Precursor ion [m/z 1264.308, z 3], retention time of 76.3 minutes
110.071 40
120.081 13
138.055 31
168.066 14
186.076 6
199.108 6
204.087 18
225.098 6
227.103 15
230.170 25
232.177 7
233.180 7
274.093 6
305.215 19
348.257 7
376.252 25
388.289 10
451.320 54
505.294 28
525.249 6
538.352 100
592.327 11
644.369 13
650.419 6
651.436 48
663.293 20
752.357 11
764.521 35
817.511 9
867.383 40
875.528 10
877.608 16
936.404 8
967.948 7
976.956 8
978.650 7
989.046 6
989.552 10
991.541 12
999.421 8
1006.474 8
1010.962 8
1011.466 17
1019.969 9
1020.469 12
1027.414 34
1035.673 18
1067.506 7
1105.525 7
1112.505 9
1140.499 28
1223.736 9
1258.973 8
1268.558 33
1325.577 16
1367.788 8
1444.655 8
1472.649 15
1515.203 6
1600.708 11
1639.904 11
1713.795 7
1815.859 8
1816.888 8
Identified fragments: 538.352 is y2, 451.320 is y1, 651.436 is y3, 110.071 is immonium H, 867.383 is b5, 764.521 is y4, 1027.414 is b6, 1268.558 is b8, 1140.499 is b7, 505.294 is b2, 376.252 is b1, 305.215 is intact tag, 1035.673 is y7, 1011.466 is b15-H2O++ isotope, 877.608 is y5, 1325.577 is b9, 1472.649 is b10, 120.081 is immonium F, 1020.469 is b15++ isotope, 592.327 is b3, 1639.904 is y15, 1600.708 is b11, 752.357 is b4, 989.552 is y18++ isotope, 1112.505 is a7, 1223.736 is y9, 1019.969 is b15++, 1367.788 is y11, 999.421 is a6, 1010.962 is b15-H2O++, 1444.655 is a10, 1067.506 is b16-H2O++, 348.257 is a1, 967.948 is b14-NH3++, 1713.795 is b12, 978.650 is y6, 989.046 is y18++, 225.098 is internal-HS
Assignment: (tmtpro)-AESC(cam)DC(cam)LQGFQLTHSLGGGTGSGMGTLLISK(tmtpro)
Probability: 90%
Next best: (tmtpro)-AESC(cam)DC(cam)LQGFQLTHSLGGGTGSGMGTLLLSK(tmtpro) (10%)
The sequence fits with Ile and with Leu.
Calculated mass: 3789.8985 Da; Explained intensity: 73%; Backbone bonds with an ion: 24 of 30; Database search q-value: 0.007; Measured neutral mass: 3789.902 Da; Peptide ends: one end was not made by the enzyme

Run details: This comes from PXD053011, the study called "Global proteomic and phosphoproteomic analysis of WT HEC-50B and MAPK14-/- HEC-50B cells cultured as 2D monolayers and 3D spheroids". Organism: Homo sapiens. Recorded for this sample: strain: HEC-50B; material: cells; time: 12 days culture; extract: phosphopeptides (Fe-NTA enrichment); mixed conditions: wild type and MAPK14 knockout, 2D monolayer and 3D spheroid; fraction: 2. Cleaved with trypsin. Spectra from Orbitrap Exploris 480, fragmentation method HCD.